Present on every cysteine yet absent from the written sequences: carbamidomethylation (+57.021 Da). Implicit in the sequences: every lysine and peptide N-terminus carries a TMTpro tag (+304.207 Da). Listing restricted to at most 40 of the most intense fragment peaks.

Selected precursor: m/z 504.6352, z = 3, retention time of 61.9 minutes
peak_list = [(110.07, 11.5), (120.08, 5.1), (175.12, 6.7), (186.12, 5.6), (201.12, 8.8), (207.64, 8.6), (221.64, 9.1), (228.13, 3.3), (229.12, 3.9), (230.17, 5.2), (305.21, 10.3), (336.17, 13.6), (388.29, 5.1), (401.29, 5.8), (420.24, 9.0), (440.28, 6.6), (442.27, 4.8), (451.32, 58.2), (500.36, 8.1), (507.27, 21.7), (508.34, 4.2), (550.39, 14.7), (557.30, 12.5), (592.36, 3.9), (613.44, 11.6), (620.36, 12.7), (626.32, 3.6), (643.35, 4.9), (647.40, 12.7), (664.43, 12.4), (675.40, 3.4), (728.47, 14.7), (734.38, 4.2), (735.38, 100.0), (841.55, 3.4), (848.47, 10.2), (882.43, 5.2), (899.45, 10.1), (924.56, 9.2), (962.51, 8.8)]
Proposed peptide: DSLDINVK
Chance of being right: 99%
Mods: only the fixed ones; Elemental formula: C54[13C]14H116N12[15N]4O21; Monoisotopic mass: 1510.8852 Da; Precursor mass error: -0.9 ppm; Explained intensity: 61%; Source protein: Endophilin-A3 (Sh3gl3, O35180); Residues the ladder does not order: none
Peak identities: 201.12 (SL internal), 228.13 (IN internal), 229.12 (LD internal), 305.21 (intact tag), 420.24 (b1), 451.32 (y1), 507.27 (b2), 550.39 (y2), 592.36 (a3), 620.36 (b3), 647.40 (y3-17), 664.43 (y3), 735.38 (b4), 848.47 (b5), 962.51 (b6)

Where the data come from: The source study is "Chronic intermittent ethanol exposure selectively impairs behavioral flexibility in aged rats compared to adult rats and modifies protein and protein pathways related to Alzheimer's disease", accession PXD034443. The analysed material came from Rattus norvegicus. The sample: material: hippocampus; time: young adult (8 weeks old at start); tmt mix: ethanol gavage and water gavage rats; fraction: 24. The peptides come from proteins digested with trypsin. Analysis was carried out on Q Exactive HF.